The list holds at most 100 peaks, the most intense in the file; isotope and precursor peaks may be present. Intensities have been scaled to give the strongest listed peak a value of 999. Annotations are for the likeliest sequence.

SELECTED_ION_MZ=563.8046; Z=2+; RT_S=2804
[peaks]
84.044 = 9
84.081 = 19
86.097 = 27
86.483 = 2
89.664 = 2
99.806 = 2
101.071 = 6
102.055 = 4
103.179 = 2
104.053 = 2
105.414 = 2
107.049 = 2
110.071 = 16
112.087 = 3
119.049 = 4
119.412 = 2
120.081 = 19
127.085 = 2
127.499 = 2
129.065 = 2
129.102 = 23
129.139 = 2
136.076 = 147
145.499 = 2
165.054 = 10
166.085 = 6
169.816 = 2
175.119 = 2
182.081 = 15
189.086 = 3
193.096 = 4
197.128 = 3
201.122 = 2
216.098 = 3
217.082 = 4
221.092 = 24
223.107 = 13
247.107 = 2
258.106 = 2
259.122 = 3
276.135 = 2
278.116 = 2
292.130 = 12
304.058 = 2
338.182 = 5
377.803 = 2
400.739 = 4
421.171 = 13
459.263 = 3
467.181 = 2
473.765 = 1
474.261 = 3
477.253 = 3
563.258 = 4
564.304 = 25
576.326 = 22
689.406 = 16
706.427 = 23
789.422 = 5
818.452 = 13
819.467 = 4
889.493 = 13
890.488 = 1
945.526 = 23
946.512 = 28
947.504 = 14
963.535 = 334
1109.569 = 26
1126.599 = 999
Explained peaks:
182.081 → y1 +Y
338.182 → y2 +R
963.535 → y8
221.092 → b2 +YG
292.130 → b3 +A
421.171 → b4 +E
789.422 → b7 +IVR
945.526 → b8 +R
477.253 → y3-NH3
576.326 → y4-NH3
689.406 → y5-NH3
818.452 → y6-NH3
889.493 → y7-NH3
946.512 → y8-NH3
193.096 → a2
1126.599 → parent
258.106 → int. GAE
84.044 → imm. E-H2O
86.097 → imm. L/I
102.055 → imm. E
112.087 → imm. R-NH3
136.076 → imm. Y
First choice: YGAEIVRRY (99%)
Calculated monoisotopic mass: 1125.5931 Da
Error: +1.4 ppm
Cleavages seen: 6 of 8
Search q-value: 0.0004
From protein: Carbohydrate sulfotransferase 14 (CHST14, Q8NCH0)
Taxon: Homo sapiens
Neutral mass: 1125.595 Da
Order not fixed by the main ion series: I5-R7

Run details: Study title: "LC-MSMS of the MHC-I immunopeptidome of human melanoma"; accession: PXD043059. The material is from Homo sapiens. Experimental condition: extract: MHC class I immunoprecipitated peptides. The analysis was done without digesting the sample with a protease. The data come from orbitrap.